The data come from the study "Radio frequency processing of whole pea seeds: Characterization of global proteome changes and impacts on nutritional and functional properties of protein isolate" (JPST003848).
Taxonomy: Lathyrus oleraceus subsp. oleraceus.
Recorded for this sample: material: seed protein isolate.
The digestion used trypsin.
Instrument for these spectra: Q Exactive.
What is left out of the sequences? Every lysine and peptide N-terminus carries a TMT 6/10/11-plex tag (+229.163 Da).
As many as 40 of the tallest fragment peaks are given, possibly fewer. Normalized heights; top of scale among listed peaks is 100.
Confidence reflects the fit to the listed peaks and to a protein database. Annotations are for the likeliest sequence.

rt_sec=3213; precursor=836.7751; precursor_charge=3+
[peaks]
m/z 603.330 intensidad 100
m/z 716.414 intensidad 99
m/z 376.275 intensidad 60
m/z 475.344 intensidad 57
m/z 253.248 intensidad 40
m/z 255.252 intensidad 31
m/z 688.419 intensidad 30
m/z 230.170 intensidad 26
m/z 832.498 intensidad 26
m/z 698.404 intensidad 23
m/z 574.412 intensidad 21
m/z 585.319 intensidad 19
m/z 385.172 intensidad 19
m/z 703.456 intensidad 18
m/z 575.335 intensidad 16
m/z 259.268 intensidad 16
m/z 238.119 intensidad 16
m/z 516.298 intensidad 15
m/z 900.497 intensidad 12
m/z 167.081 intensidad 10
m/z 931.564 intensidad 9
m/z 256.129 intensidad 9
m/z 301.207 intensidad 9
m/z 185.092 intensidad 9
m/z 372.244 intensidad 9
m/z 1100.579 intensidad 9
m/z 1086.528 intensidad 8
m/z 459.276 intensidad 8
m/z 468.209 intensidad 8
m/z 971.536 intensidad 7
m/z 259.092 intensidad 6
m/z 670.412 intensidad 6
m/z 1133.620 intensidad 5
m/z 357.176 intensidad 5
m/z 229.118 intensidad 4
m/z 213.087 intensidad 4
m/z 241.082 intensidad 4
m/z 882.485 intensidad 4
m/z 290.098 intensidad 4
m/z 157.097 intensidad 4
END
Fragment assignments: internal PS-CO (157.097), internal PS-H2O (167.081), internal PS (185.092), internal VE (229.118), cleaved tag (230.170), internal PSA-H2O (238.119), internal EE-H2O (241.082), internal PSA (256.129), internal EE (259.092), internal SSD (290.098), b1 (301.207), b2 (372.244), y1 (376.275), internal PSAE (385.172), b3 (459.276), y2 (475.344), b4 (516.298), y3 (574.412), a5 (575.335), b5-H2O (585.319), b5 (603.330), a6 (688.419), b6-H2O (698.404), y4 (703.456), b6 (716.414), y5 (832.498), b8-H2O (882.485), b8 (900.497), y6 (931.564), b9 (971.536), b10 (1100.579), y8 (1133.620)
Proposed peptide: AASGSIPSAETSSSDVEEVVK (confidence 99%)
Formula: C100[13C]8H180N24[15N]2O41
Calculated monoisotopic mass: 2507.3008 Da
Matched intensity: 85%
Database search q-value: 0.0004
From protein: Dual specificity protein phosphatase 4 (KIW84_064721, A0A9D5ABG6)
Protein positions: 58-78